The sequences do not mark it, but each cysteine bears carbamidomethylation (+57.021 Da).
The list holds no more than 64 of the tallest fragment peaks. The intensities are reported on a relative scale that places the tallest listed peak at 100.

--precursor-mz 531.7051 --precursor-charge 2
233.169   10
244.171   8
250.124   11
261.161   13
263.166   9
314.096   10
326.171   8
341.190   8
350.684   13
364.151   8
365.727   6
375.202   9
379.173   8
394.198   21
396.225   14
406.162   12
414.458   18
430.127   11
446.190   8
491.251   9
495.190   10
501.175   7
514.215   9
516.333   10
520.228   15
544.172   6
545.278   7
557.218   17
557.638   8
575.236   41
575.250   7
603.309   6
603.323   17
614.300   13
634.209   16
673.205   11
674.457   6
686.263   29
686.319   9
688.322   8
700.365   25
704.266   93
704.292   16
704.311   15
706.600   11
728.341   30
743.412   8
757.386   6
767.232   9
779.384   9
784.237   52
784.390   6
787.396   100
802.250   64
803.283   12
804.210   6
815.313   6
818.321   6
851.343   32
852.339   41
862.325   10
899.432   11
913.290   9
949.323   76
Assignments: y4 = 544.17, y5 = 673.21, y6 = 802.25, y7 = 949.32, b2 = 261.16, y4-H3PO4 = 446.19, y5-H3PO4 = 575.24, y6-H3PO4 = 704.27, y6-H2O = 784.24, y7-H3PO4 = 851.34, b7-H3PO4 = 818.32, a2 = 233.17, int FEE = 406.16
Possible identities:
- LFEES(+79.97)DDK | 0.99
PTMs: phosphorylation on S5
Molecular formula: C42H64N9O21P
Precursor mass error: +0.2 ppm
Taxon: Homo sapiens
Order not fixed by the main ion series: S5-K8

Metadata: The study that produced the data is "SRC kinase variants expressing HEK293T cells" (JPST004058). The analysed material came from Homo sapiens. Conditions of this sample: strain: HEK293T; material: cell lysate; extract: TiO2 phosphopeptide enrichment. Peptides were generated by digestion with trypsin.